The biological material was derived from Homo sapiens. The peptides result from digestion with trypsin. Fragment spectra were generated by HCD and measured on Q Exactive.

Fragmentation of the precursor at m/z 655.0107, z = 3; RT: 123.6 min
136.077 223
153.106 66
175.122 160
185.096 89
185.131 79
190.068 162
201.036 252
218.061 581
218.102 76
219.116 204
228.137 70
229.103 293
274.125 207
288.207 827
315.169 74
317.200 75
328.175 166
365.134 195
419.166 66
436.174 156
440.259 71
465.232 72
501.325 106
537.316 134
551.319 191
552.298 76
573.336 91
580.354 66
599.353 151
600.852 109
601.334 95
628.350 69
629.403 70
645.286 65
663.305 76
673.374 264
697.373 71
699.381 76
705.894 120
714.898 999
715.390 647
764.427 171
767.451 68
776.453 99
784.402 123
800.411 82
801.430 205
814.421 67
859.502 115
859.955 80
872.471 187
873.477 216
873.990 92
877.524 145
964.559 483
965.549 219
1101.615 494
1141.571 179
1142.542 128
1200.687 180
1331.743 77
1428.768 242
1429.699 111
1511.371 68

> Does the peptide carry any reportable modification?
Yes, it bears carbamidomethylation on C2.

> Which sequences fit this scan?
GC(cam)FAVPMVHSTFLIDLR
Confidence: very high
Lower-ranked matches: n/a

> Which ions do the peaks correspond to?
[(175.122, "y1"), (288.207, "y2"), (629.403, "y5"), (877.524, "y7"), (964.559, "y8"), (1101.615, "y9"), (551.319, "y9(2+)"), (1200.687, "y10"), (600.852, "y10(2+)"), (1331.743, "y11"), (1428.768, "y12"), (714.898, "y12(2+)"), (764.427, "y13(2+)"), (873.477, "y15(2+)"), (218.061, "b2"), (365.134, "b3"), (436.174, "b4"), (859.502, "y7-H2O"), (705.894, "y12-H2O(2+)"), (1429.699, "b13-H2O"), (190.068, "a2"), (219.116, "internal FA"), (229.103, "internal PM"), (328.175, "internal VPM"), (465.232, "internal PMVH")]

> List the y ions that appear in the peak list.
y1, y2, y5, y7, y8, y9, y10, y11, y12, y13 and y15.

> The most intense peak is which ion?
Peak m/z 714.898 -> y12(2+): the last 12 residues (PMVHSTFLIDLR), charge 2+.

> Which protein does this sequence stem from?
Procollagen galactosyltransferase 1 (COLGALT1, Q8NBJ5), residues 227 to 243.

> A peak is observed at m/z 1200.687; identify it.
m/z: 1200.687 | Ion: y10 | Description: the last 10 residues (VHSTFLIDLR), charge 1+